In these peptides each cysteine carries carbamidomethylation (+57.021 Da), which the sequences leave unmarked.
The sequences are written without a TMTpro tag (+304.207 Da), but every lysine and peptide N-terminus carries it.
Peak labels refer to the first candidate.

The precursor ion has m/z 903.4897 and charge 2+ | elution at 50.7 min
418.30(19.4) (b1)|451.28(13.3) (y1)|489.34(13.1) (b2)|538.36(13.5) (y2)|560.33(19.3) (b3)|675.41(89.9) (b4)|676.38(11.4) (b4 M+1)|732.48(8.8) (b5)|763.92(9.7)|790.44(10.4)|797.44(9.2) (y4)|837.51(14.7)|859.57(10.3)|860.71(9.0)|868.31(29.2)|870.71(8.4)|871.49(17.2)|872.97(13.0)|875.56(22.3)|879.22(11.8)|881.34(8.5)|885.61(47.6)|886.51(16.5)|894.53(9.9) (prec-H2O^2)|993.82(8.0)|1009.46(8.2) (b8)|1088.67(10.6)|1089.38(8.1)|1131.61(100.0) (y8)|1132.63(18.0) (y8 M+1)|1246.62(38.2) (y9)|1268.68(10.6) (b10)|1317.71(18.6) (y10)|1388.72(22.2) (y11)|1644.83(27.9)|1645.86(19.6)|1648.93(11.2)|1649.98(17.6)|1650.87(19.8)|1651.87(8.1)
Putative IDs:
1. LAAN[+0.9840]GGGYCVSK [0.99]
Molecular formula: C66[13C]14H130N16[15N]4O24S
Precursor mass error: +0.5 ppm
Matched intensity: 54%
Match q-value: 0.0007
From protein: Retinol dehydrogenase 5 (RDH5, Q92781)

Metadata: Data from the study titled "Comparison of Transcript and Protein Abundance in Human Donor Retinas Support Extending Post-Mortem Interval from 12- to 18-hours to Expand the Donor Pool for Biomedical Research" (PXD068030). Origin (species): Homo sapiens. Sample details: material: retina (macular punch inferior to fovea); mixed in multiplex: post-mortem interval 12 h and 18 h, 7 donors; fraction: high pH fraction 26% acetonitrile. Peptides were produced with trypsin as the protease. Instrument = Orbitrap Eclipse; fragmentation = CID. Expect fragment mass errors of up to 0.5 m/z.